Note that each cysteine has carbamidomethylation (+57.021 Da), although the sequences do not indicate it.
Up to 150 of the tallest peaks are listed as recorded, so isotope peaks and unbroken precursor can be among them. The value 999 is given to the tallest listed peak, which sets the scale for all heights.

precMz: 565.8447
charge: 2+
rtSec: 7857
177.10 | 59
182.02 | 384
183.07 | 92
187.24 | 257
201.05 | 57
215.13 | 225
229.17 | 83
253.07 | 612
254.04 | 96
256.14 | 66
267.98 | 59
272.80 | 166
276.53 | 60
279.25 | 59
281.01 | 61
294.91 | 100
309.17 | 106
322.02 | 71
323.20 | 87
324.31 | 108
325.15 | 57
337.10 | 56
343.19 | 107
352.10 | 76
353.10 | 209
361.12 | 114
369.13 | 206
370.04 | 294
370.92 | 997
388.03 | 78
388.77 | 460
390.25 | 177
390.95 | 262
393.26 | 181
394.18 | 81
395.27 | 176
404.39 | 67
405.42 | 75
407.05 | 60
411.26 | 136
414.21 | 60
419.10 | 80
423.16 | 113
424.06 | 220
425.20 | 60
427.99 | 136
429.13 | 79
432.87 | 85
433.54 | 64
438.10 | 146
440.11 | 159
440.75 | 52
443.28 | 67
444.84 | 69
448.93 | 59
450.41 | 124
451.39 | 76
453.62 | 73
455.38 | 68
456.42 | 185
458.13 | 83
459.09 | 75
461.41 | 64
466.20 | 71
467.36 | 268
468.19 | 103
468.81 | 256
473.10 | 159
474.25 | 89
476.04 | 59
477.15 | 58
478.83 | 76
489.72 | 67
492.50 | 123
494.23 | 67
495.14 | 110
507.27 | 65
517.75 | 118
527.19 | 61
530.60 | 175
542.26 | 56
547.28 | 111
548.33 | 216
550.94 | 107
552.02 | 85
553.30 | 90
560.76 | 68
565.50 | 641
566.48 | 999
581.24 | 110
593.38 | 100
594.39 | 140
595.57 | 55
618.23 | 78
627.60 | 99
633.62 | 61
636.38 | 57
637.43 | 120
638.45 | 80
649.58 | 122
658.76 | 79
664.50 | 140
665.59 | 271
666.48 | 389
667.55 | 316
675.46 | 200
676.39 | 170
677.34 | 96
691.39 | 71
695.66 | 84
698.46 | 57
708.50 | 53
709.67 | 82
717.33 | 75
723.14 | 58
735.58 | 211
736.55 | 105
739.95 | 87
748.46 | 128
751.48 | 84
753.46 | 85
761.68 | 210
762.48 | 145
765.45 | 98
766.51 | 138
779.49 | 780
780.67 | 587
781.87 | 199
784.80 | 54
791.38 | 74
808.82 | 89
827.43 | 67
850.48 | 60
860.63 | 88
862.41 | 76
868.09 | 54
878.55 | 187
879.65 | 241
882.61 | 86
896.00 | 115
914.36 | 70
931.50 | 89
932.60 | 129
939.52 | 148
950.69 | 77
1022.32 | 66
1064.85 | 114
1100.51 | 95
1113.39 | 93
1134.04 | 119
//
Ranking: {"TLAGLPLLVAY": "secure, 99%"}
Molecular formula: C55H91N11O14
Calculated monoisotopic mass: 1129.6747 Da
Error: +0.1 ppm
Bond coverage: 8 of 10
Peptide ends: one end was not made by the enzyme
Labelled peaks: 182.02 (y1); 253.07 (y2); 352.10 (y3); 675.46 (y6); 215.13 (b2); 343.19 (b4); 553.30 (b6); 666.48 (b7); 779.49 (b8); 878.55 (b9); 187.24 (a2)

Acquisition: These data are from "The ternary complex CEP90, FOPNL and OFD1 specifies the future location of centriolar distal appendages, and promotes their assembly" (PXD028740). Sample: Homo sapiens. Recorded for this sample: strain: HEK293 Flp-In T-REx; material: centrosome-nucleus complexes; extract: streptavidin pull-down (BioID). Enzyme used for proteolysis: trypsin. Fragmentation by CID; spectra measured on Orbitrap Fusion. MS2 resolution: low (0.5 m/z tolerance).